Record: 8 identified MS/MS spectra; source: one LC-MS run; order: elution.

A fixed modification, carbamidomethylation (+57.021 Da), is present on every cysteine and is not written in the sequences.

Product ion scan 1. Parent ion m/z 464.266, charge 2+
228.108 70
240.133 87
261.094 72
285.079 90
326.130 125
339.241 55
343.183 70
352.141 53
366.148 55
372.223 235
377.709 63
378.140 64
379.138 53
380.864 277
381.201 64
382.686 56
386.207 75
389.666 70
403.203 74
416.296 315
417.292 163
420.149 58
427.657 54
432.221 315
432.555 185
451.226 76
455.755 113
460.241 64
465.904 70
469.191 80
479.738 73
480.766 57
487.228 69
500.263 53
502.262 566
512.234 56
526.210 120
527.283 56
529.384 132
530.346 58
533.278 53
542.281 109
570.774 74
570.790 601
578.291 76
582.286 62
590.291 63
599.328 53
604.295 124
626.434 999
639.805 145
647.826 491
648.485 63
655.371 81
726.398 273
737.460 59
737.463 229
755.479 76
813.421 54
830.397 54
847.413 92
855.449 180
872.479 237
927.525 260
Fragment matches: 416.30 (y3 +KIR) | 529.38 (y4 +I) | 626.43 (y5 +P) | 755.48 (y6 +E) | 512.23 (b5) | 737.46 (y6-H2O) | 455.76 (p-NH3(2+)) | 927.53 (p) | 339.24 (int. PIK)
Rank 1: GDEPIKIR (98%)
Protein match: Tat pathway signal sequence domain protein (CCNA_03909, A0A0H3ID02) | Species: Caulobacter vibrioides

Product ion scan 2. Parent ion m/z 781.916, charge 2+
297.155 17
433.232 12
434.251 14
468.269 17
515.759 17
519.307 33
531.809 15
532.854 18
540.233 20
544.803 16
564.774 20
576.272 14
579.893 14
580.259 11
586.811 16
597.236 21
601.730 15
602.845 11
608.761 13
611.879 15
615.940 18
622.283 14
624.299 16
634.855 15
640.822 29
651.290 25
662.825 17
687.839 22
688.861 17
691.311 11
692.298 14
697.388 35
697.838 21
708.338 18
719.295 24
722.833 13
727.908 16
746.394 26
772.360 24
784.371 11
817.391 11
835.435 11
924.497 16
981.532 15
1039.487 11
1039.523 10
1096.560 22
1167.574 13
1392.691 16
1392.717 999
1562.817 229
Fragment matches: 433.23 (y4) | 924.50 (y8) | 981.53 (y9 +G) | 1096.56 (y10 +D) | 1392.72 (y13 +PQA) | 746.39 (y14(2+) +V) | 622.28 (b7-NH3) | 708.34 (b8-H2O) | 1562.82 (p) | 297.16 (int. PQA)
Rank 1: AVPQADGSYKITGQK (90%)
Protein match: 3-methylmercaptopropionyl-CoA dehydrogenase (CCNA_00078, A0A0H3C3Q3) | Species: Caulobacter vibrioides

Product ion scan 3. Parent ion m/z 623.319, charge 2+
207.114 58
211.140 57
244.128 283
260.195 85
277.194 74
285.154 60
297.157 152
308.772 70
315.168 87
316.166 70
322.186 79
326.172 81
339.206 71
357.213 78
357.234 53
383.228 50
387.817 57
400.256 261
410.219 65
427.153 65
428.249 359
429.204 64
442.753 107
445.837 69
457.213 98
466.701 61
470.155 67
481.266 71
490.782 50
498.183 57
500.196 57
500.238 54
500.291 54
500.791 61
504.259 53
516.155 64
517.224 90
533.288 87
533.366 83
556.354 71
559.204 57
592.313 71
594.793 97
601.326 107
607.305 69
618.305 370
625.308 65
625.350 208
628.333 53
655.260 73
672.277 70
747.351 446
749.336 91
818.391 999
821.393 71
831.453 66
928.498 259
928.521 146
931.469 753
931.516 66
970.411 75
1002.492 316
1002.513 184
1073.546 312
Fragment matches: 747.35 (y8) | 818.39 (y9 +A) | 931.47 (y10 +L) | 1002.51 (y11 +A) | 244.13 (b2 +DK) | 315.17 (b3 +A) | 428.25 (b4 +L) | 297.16 (b3-H2O) | 400.26 (a4) | 357.21 (int. ALAT)
Rank 1: DKALATTSSPSPA (90%)
Protein match: Sterol desaturase family protein (CA606_04610, A0A290MI50) | Species: Caulobacter vibrioides

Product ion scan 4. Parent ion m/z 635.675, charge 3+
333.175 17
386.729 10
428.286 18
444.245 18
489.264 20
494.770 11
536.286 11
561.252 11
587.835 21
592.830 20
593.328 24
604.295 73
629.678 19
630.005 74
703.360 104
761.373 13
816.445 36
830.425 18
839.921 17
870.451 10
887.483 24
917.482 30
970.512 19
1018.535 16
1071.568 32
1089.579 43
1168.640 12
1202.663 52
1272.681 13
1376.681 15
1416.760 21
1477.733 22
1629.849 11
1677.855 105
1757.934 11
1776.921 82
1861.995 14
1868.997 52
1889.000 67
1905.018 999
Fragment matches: 333.18 (y3 +GEK) | 489.26 (y5 +GV) | 604.30 (y6 +D) | 703.36 (y7 +V) | 816.45 (y8 +I) | 917.48 (y9 +T) | 1018.54 (y10 +T) | 1376.68 (y13 +KDD) | 1477.73 (y14 +T) | 1677.86 (y16 +SI) | 1776.92 (y17 +V) | 428.29 (b4) | 386.73 (b7(2+) +TKD) | 887.48 (b8 +D) | 444.25 (b8(2+)) | 494.77 (b9(2+) +T) | 1089.58 (b10 +T) | 1202.66 (b11 +I) | 1416.76 (b13 +VD) | 1629.85 (b16 +GVG) | 830.43 (y16-H2O(2+)) | 870.45 (b8-NH3) | 970.51 (b9-H2O) | 1071.57 (b10-H2O) | 536.29 (b10-H2O(2+)) | 592.83 (b11-H2O(2+)) | 593.33 (b11-NH3(2+)) | 629.68 (p-H2O(3+)) | 630.01 (p-NH3(3+)) | 1905.02 (p)
Rank 1: KVSITKDDTTIVDGVGEK (99%)
Protein match: Chaperonin GroEL (groEL, B8H163) | Species: Caulobacter vibrioides

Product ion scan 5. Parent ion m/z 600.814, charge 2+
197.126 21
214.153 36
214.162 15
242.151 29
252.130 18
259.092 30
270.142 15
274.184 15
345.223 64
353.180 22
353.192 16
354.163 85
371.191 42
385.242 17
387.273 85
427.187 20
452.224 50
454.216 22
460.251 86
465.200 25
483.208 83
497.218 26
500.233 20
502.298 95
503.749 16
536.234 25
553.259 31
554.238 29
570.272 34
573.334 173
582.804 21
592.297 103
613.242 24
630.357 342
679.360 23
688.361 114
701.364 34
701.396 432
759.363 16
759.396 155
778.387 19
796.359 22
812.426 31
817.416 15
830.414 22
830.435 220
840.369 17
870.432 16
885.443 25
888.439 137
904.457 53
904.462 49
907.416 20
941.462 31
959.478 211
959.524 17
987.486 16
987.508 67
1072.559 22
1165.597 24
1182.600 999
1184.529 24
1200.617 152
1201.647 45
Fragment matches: 274.18 (y2 +VR) | 387.27 (y3 +I) | 502.30 (y4 +D) | 573.33 (y5 +A) | 630.36 (y6 +G) | 701.40 (y7 +A) | 830.44 (y8 +E) | 959.48 (y9 +E) | 1072.56 (y10 +L) | 242.15 (b2 +QL) | 371.19 (b3 +E) | 500.23 (b4 +E) | 812.43 (y8-H2O) | 941.46 (y9-H2O) | 353.18 (b3-H2O) | 354.16 (b3-NH3) | 483.21 (b4-NH3) | 553.26 (b5-H2O) | 554.24 (b5-NH3) | 214.15 (a2) | 592.30 (p-NH3(2+)) | 1200.62 (p) | 259.09 (int. EE)
Rank 1: QLEEAGADIVR (99%)
Protein match: 4-hydroxy-3-methylbut-2-en-1-yl diphosphate synthase (flavodoxin) (ispG, Q9A9W0) | Species: Caulobacter vibrioides

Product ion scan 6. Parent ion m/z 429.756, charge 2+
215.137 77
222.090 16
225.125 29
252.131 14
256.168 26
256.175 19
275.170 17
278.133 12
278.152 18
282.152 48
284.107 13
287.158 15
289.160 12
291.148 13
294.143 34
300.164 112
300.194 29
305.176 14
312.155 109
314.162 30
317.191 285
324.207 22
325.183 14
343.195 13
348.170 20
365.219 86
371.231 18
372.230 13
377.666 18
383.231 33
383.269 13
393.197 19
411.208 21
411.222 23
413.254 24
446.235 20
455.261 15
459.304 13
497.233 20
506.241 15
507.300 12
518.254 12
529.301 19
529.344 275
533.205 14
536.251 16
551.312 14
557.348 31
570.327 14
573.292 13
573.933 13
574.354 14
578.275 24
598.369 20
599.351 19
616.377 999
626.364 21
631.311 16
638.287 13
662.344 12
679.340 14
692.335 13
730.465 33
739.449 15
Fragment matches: 317.19 (y3 +AAR) | 529.34 (y5 +VI) | 616.38 (y6 +S) | 300.16 (y3-NH3) | 413.25 (y4-NH3) | 598.37 (y6-H2O) | 599.35 (y6-NH3) | 225.13 (b2-H2O) | 312.16 (b3-H2O) | 411.22 (b4-H2O) | 215.14 (a2) | 256.17 (int. IAA) | 300.19 (int. LSV) | 371.23 (int. SVIA)
Rank 1: ELSVIAAR (90%)
Protein match: N5-carboxyaminoimidazole ribonucleotide synthase (purK, A0A0H3CBG8) | Species: Caulobacter vibrioides

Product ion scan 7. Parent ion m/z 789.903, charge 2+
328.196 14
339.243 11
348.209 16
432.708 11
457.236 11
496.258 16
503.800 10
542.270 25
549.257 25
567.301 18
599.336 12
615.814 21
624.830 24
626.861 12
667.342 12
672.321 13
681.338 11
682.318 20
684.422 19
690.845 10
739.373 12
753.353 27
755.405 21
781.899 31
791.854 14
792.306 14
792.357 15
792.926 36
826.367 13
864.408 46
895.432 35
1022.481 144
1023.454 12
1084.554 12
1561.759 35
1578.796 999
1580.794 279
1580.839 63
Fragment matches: 496.26 (y4) | 567.30 (y5 +A) | 682.32 (y6 +D) | 753.35 (y7 +A) | 895.43 (y9 +AA) | 328.20 (b3 +KAQ) | 457.24 (b4 +E) | 755.41 (b7 +NLA) | 542.27 (b11(2+)) | 615.81 (b12(2+) +F) | 681.34 (b13(2+) +M) | 667.34 (b6-NH3) | 672.32 (b13-H2O(2+)) | 1578.80 (p)
Rank 1: KAQENLAAADAFMAK (90%)
Protein match: Peptidyl-prolyl cis-trans isomerase (CCNA_03751, A0A0H3CFU0) | Species: Caulobacter vibrioides

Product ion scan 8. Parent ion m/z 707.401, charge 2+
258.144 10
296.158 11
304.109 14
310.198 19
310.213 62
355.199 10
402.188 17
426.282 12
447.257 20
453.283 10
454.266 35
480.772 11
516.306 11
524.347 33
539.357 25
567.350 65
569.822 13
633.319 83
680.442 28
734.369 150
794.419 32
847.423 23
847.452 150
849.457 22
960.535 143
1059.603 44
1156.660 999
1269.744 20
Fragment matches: 447.26 (y5) | 633.32 (y7 +GE) | 734.37 (y8 +T) | 847.45 (y9 +I) | 960.54 (y10 +L) | 480.77 (y10(2+)) | 1059.60 (y11 +V) | 1156.66 (y12 +P) | 1269.74 (y13 +I) | 258.14 (b3 +SGI) | 355.20 (b4 +P) | 454.27 (b5 +V) | 567.35 (b6 +L) | 569.82 (y12-H2O(2+)) | 539.36 (a6) | 310.21 (int. IPV) | 524.35 (int. PVLIT)
Rank 1: SGIPVLITGESGVGK (99%)
Protein match: DNA-binding transcriptional regulator NtrC (tacA, A0A0H3CC96) | Species: Caulobacter vibrioides

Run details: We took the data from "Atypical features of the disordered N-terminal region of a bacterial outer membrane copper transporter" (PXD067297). Species of origin: Caulobacter vibrioides NA1000. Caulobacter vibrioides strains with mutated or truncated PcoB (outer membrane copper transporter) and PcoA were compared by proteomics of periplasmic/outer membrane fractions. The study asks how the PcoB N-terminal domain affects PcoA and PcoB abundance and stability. Digestion protease: trypsin. Measured on timsTOF Pro.